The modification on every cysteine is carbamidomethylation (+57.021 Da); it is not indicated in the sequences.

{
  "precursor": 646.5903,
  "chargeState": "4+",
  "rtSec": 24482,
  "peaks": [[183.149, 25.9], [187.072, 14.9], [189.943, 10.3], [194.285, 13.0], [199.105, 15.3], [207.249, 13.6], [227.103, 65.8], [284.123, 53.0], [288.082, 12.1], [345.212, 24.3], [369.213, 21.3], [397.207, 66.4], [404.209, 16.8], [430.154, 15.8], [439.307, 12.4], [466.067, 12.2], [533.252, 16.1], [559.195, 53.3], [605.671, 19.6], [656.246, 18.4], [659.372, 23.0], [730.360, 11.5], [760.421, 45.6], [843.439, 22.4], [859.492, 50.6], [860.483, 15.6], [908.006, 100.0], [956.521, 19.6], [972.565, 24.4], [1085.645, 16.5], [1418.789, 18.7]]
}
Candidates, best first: {"ADDGAEPLPEGLFWLLVTGEKPTK": "99%"}
Mods: none; Formula: C119H183N27O37; Monoisotopic mass: 2582.3268 Da; Precursor mass error: +2.0 ppm; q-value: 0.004; Protein match: Citrate synthase (TRIADDRAFT_54073, B3RR13); Location: 126-149; Order not shown by the fragments: A1-D2, D3-A5, P9-L12, F13-W14, G19-K21, P22-K24
Annotation:
345.21,y3
659.37,y6
760.42,y7
859.49,y8
972.57,y9
1085.65,y10
1418.79,y12
908.01,y16^2
605.67,y16^3
187.07,b2
430.15,b5
559.20,b6
656.25,b7
199.11,int PT
227.10,int EP
284.12,int PEG
288.08,int DDG
397.21,int LPEG

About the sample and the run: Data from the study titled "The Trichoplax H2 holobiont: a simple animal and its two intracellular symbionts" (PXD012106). The origin of the sample is Trichoplax sp. H2. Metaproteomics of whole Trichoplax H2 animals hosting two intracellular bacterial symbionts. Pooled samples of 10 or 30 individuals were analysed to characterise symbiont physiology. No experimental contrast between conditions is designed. Experimental condition: material: whole animals. Proteins were digested with trypsin. Mass spectrometer: Q Exactive. Fragmentation method: HCD.